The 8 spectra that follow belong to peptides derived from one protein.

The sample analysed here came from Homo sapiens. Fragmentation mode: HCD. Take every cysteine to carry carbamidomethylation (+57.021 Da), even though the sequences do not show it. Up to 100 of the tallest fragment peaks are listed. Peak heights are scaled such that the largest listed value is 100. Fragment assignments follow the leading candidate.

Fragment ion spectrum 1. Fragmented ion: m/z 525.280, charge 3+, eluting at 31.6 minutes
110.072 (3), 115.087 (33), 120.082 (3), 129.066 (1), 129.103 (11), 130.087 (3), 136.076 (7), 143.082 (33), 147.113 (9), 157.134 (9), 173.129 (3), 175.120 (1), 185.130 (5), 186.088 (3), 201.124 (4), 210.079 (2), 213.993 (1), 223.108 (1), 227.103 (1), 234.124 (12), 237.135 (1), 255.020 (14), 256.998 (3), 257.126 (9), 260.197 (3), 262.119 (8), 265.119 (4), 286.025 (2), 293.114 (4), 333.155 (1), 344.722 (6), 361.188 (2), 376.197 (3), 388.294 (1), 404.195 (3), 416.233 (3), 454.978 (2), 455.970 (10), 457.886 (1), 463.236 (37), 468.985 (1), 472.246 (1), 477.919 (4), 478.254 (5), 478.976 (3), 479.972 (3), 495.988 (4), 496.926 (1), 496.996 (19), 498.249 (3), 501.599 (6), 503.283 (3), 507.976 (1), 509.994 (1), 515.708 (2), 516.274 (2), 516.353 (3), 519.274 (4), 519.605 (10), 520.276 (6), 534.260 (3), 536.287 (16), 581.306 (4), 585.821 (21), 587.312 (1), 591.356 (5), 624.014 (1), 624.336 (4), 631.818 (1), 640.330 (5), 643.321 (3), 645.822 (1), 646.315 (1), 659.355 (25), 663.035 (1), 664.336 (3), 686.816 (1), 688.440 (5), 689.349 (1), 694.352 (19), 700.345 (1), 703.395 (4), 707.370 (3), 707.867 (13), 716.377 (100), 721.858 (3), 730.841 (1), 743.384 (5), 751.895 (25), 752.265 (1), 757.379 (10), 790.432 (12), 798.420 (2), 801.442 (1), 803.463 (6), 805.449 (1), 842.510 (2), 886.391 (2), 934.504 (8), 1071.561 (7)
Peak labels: 110.072 is imm. H | 115.087 is a2 | 120.082 is imm. F | 143.082 is b2 | 186.088 is int. AN | 234.124 is int. NF-CO | 237.135 is int. VH | 257.126 is b3 | 260.197 is y2 | 262.119 is int. NF | 333.155 is int. ANF | 344.722 is y6++ | 361.188 is int. NFV | 376.197 is a4 | 388.294 is y3 | 404.195 is b4 | 477.919 is y12+++ | 478.254 is y12+++ M+1 | 498.249 is int. NFVH | 501.599 is y13+++ | 516.353 is y4 | 519.274 is precursor-H2O+++ | 519.605 is precursor-NH3+++ | 536.287 is y9++ | 585.821 is y10++ | 659.355 is y11++ | 688.440 is y6 | 707.370 is y12-H2O++ | 707.867 is y12-NH3++ | 716.377 is y12++ | 743.384 is y13-NH3++ | 751.895 is y13++ | 803.463 is y7 | 886.391 is b8 | 934.504 is y8 | 1071.561 is y9
Proposed peptide: AANFVHMDTAQKKL - very high, 99%

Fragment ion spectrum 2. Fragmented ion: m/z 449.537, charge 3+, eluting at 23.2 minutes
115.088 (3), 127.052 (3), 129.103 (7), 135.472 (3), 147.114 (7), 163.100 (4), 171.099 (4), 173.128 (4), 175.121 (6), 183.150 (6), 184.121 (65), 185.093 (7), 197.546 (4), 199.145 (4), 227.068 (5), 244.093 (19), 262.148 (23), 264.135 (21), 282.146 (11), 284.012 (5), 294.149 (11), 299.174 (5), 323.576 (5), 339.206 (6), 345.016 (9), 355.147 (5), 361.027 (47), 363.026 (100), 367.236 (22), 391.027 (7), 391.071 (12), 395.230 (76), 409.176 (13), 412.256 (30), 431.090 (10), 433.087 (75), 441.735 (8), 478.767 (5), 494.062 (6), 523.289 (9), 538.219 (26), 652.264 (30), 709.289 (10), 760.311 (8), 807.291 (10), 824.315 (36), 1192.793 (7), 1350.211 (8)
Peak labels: 129.103 is y1-H2O | 147.114 is y1 | 185.093 is b2 | 264.135 is b3-H2O | 282.146 is b3 | 294.149 is y2 | 339.206 is int. PIQ | 355.147 is y6++ | 367.236 is a4 | 395.230 is b4 | 409.176 is y3 | 523.289 is b5 | 538.219 is y4 | 652.264 is y5 | 709.289 is y6 | 760.311 is y7-CH4SO | 807.291 is y7-NH3 | 824.315 is y7
Proposed peptide: PSPIQDGNEDM(ox)K - very high, 99%

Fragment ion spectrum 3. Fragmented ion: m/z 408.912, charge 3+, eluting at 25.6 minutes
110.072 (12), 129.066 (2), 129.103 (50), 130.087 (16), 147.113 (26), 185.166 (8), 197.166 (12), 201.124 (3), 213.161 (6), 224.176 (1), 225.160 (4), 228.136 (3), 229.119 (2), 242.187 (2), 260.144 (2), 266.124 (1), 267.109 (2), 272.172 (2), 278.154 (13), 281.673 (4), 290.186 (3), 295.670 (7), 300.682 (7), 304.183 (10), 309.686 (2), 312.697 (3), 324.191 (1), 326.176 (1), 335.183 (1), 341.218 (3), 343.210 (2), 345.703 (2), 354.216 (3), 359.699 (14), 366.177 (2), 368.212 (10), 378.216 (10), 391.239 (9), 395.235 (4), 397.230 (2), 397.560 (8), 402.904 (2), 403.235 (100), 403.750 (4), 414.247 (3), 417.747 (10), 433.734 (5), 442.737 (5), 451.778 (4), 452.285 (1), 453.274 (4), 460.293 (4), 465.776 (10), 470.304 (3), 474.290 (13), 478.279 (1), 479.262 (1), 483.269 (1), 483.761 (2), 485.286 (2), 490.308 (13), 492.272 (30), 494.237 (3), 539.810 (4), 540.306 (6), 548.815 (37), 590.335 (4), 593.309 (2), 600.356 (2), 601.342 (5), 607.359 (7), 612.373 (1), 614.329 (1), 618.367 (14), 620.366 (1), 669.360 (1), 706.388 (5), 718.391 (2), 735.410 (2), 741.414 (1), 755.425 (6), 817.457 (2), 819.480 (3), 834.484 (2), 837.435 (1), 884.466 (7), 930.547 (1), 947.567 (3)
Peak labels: 110.072 is imm. H | 129.103 is y1-H2O | 130.087 is y1-NH3 | 147.113 is y1 | 185.166 is int. IV-CO | 201.124 is int. VE-CO | 213.161 is int. IV | 224.176 is b2-H2O | 225.160 is b2-NH3 | 228.136 is int. QV | 229.119 is int. VE | 242.187 is b2 | 260.144 is y2-H2O | 266.124 is int. HQ | 267.109 is int. EH | 278.154 is y2 | 295.670 is b5-NH3++ | 304.183 is b5++ | 309.686 is y5++ | 341.218 is int. QVL | 359.699 is b6-NH3++ | 366.177 is int. VEH | 368.212 is b6++ | 378.216 is y6++ | 391.239 is y3 | 402.904 is precursor-H2O+++ | 403.235 is precursor-NH3+++ | 417.747 is b7++ | 433.734 is y7-H2O++ | 442.737 is y7++ | 452.285 is b4-H2O | 453.274 is b4-NH3 | 465.776 is b8-NH3++ | 470.304 is b4 | 474.290 is b8++ | 478.279 is int. HQVL | 479.262 is int. IVEH | 483.269 is y8-H2O++ | 483.761 is y8-NH3++ | 490.308 is y4 | 492.272 is y8++ | 494.237 is int. VEHQ | 539.810 is b9++ | 540.306 is y9-NH3++ | 548.815 is y9++ | 590.335 is b5-NH3 | 601.342 is y5-NH3 | 607.359 is b5 | 618.367 is y5 | 718.391 is b6-NH3 | 755.425 is y6 | 817.457 is b7-NH3 | 834.484 is b7 | 884.466 is y7 | 930.547 is b8-NH3 | 947.567 is b8
Proposed peptide: KIVEHQVLMK - very high, 99%

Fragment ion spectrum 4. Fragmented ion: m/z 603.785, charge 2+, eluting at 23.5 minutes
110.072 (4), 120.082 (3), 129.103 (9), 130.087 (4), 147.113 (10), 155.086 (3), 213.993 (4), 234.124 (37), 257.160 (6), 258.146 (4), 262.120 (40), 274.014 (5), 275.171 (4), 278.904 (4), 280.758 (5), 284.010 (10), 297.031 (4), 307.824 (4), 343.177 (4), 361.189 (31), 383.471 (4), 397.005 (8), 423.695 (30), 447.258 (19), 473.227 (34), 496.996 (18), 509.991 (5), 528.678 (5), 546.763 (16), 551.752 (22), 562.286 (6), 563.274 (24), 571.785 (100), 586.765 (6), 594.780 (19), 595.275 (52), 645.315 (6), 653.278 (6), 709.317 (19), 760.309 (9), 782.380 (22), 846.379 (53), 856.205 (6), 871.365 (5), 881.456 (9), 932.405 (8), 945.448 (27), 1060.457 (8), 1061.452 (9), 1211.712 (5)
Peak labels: 110.072 is imm. H | 120.082 is imm. F | 129.103 is y1-H2O | 130.087 is y1-NH3 | 147.113 is y1 | 234.124 is a2 | 257.160 is y2-H2O | 258.146 is y2-NH3 | 262.120 is b2 | 275.171 is y2 | 343.177 is b3-H2O | 361.189 is b3 | 423.695 is y7++ | 447.258 is y4 | 473.227 is y8++ | 546.763 is y9++ | 562.286 is y5 | 571.785 is precursor-CH4SO++ | 594.780 is precursor-H2O++ | 595.275 is precursor-NH3++ | 709.317 is y6 | 760.309 is b6 | 782.380 is y7-CH4SO | 846.379 is y7 | 881.456 is y8-CH4SO | 932.405 is b8 | 945.448 is y8 | 1060.457 is b9 | 1061.452 is b9 M+1
Proposed peptide: NFVHM(ox)DTAQK - very high, 99%

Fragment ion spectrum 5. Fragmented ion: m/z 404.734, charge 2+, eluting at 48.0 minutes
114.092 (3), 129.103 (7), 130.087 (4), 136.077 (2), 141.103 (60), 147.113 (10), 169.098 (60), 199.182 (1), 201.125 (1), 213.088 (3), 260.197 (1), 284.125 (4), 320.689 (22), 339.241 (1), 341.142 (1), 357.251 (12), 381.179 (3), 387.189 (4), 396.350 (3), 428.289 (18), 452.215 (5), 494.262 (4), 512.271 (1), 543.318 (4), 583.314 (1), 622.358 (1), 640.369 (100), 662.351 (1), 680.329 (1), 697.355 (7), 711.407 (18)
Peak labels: 129.103 is y1-H2O | 130.087 is y1-NH3 | 141.103 is a2 | 147.113 is y1 | 169.098 is b2 | 213.088 is int. PD | 260.197 is y2 | 284.125 is int. APD | 320.689 is y6++ | 339.241 is y3-H2O | 357.251 is y3 | 381.179 is b4 | 428.289 is y4 | 452.215 is b5 | 494.262 is int. PDAPL | 543.318 is y5 | 622.358 is y6-H2O | 640.369 is y6 | 662.351 is b7 | 711.407 is y7
Proposed peptide: PAPDAPLK - very high, 99%

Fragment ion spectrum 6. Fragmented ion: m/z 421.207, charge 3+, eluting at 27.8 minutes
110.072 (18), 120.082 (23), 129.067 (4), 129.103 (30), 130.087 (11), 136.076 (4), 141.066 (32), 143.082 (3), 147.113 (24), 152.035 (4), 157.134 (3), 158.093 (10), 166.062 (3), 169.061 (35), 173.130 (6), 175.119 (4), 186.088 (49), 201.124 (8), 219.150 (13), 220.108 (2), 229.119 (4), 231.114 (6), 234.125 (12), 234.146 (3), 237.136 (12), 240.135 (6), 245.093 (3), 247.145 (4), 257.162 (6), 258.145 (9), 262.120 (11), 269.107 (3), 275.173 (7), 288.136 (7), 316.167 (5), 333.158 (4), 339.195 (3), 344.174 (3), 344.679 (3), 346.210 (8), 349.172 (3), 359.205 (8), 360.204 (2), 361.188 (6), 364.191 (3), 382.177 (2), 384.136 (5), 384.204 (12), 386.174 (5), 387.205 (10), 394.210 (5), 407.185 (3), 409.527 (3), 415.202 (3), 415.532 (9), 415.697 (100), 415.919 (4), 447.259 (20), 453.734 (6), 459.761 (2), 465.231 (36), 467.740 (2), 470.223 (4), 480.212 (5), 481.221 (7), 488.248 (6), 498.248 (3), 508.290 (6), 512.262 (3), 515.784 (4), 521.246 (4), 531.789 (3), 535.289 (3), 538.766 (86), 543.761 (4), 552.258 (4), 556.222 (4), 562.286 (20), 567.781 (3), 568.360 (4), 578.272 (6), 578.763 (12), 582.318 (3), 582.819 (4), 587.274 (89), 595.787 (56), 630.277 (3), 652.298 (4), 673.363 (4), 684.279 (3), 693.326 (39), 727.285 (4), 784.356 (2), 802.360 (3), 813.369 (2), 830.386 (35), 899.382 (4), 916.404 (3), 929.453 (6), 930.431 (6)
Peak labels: 110.072 is imm. H | 120.082 is imm. F | 129.103 is y1-H2O | 130.087 is y1-NH3 | 147.113 is y1 | 158.093 is a2 | 169.061 is b2-NH3 | 186.088 is b2 | 219.150 is int. FV-CO | 234.125 is int. NF-CO | 237.136 is int. VH | 247.145 is int. FV | 257.162 is y2-H2O | 258.145 is y2-NH3 | 262.120 is int. NF | 269.107 is int. HM | 275.173 is y2 | 333.158 is b3 | 346.210 is y3 | 361.188 is int. NFV | 384.136 is int. HMD | 384.204 is int. FVH | 407.185 is y7-NH3++ | 415.202 is precursor-H2O+++ | 415.532 is precursor-NH3+++ | 415.697 is y7++ | 447.259 is y4 | 465.231 is y8++ | 498.248 is int. NFVH | 538.766 is y9++ | 552.258 is b5-NH3 | 562.286 is y5 | 587.274 is y10-NH3++ | 595.787 is y10++ | 693.326 is y6 | 830.386 is y7 | 899.382 is b8-NH3 | 916.404 is b8 | 929.453 is y8
Proposed peptide: ANFVHMDTAQK - very high, 99%

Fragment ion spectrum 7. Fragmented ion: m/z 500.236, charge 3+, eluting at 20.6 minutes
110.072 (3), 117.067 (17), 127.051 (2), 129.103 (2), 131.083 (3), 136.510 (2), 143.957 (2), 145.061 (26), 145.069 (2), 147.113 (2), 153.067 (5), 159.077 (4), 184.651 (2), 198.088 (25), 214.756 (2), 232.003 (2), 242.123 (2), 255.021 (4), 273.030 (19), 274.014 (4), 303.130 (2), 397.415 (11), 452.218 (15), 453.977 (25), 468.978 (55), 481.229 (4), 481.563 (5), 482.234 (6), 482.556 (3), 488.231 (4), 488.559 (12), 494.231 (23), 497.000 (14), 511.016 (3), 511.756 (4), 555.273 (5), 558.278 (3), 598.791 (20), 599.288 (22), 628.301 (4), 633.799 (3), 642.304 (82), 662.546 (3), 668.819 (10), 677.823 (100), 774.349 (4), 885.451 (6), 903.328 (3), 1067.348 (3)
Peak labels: 110.072 is imm. H | 117.067 is a2 | 127.051 is b2-H2O | 129.103 is y1-H2O | 131.083 is int. SA-CO | 145.061 is b2 | 147.113 is y1 | 159.077 is int. SA | 198.088 is b3-H2O | 303.130 is b4 | 452.218 is y13+++ | 481.229 is y14+++ | 481.563 is y14+++ M+1 | 482.234 is y4-H2O | 494.231 is precursor-H2O+++ | 511.756 is y9++ | 555.273 is y10++ | 598.791 is y11++ | 599.288 is y11++ M+1 | 628.301 is y5 | 642.304 is y12++ | 668.819 is y13-H2O++ | 677.823 is y13++ | 885.451 is y8
Proposed peptide: GSASSSHGSIQESHK - very high, 99%

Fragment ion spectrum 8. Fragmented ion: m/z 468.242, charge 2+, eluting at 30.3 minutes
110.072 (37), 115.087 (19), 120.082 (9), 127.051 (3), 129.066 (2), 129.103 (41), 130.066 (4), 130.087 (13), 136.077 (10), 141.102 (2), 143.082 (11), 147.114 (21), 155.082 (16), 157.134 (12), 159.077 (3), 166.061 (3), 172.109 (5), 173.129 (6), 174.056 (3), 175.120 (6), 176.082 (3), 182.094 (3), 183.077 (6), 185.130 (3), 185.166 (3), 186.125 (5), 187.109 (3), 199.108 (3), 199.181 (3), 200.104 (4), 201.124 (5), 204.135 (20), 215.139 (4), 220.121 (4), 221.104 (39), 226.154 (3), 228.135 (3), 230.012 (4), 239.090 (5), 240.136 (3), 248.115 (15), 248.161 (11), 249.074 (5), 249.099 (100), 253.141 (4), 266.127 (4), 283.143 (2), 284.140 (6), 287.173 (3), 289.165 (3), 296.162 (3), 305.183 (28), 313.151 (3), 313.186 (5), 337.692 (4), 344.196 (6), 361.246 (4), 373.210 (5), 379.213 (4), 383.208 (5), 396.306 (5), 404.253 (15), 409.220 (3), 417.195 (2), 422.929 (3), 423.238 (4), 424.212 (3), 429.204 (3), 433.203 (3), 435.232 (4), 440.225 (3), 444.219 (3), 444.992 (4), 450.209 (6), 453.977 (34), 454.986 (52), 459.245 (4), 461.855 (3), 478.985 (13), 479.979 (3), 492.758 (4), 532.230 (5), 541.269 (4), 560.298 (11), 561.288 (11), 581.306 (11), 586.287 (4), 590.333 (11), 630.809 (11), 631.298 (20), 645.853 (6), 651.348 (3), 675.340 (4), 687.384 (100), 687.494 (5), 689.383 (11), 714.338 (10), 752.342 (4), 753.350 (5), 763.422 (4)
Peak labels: 110.072 is imm. H | 129.103 is y1-H2O | 130.087 is y1-NH3 | 147.114 is y1 | 159.077 is int. TG | 173.129 is int. VT-CO | 186.125 is y2-H2O | 187.109 is y2-NH3 | 201.124 is int. VT | 204.135 is y2 | 221.104 is a2 | 249.099 is b2 | 284.140 is int. PW | 287.173 is y3-H2O | 305.183 is y3 | 344.196 is y6++ | 383.208 is int. PWV | 404.253 is y4 | 532.230 is b4 | 590.333 is y5 | 631.298 is b5 | 687.384 is y6 | 714.338 is b6-H2O
Proposed peptide: (pyro)-QHPWVTGK - very high, 99%

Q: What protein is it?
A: Calcium/calmodulin-dependent protein kinase type IV (CAMK4, Q16566).

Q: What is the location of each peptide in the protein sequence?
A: PAPDAPLK (175-182), KIVEHQVLMK (190-199), QHPWVTGK (296-303), AANFVHMDTAQKKL (304-317), ANFVHMDTAQK (305-315), NFVHMDTAQK (306-315), GSASSSHGSIQESHK (340-354), PSPIQDGNEDMK (359-370).

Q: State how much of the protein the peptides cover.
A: The protein has 473 residues and they cover 67 of them (14%).